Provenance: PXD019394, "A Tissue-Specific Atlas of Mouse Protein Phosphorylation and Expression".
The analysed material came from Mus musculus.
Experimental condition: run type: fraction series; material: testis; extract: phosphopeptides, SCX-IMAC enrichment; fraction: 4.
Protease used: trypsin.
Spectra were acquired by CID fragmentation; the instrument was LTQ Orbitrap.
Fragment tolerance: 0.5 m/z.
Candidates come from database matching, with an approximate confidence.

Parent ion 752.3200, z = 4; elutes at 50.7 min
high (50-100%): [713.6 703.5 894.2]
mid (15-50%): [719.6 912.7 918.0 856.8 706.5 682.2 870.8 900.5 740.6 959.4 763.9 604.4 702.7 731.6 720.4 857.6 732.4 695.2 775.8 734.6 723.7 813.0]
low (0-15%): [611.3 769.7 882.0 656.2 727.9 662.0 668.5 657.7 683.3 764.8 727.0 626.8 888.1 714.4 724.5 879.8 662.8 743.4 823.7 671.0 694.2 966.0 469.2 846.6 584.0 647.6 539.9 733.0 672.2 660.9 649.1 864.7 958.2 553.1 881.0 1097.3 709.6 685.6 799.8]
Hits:
  [+42.0106]-AAAAAAAAAAGDS[+79.9663]DSWDADTFSM[+15.9949]EDPVRK (confidence 0.95)
Precursor error: +4.1 ppm; Intensity explained: 30%; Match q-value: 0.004; Measured neutral mass: 3005.251 Da; Residues the ladder does not order: A1-A3, A10-S13, W16-D17, D19-M23, E24-K29
Annotation: b6+ at 469.2 | b14++ at 604.4 | b8+ at 611.3 | y11++ at 671.0 | b9+ at 682.2 | b9+ isotope at 683.3 | y12++ at 706.5 | precursor-H3PO4++++ at 727.9 | y6+ at 743.4 | y14++ at 856.8 | y24+++ at 870.8 | y25+++ at 894.2 | y15++ at 900.5 | y26+++ at 918.0 | y16++ at 958.2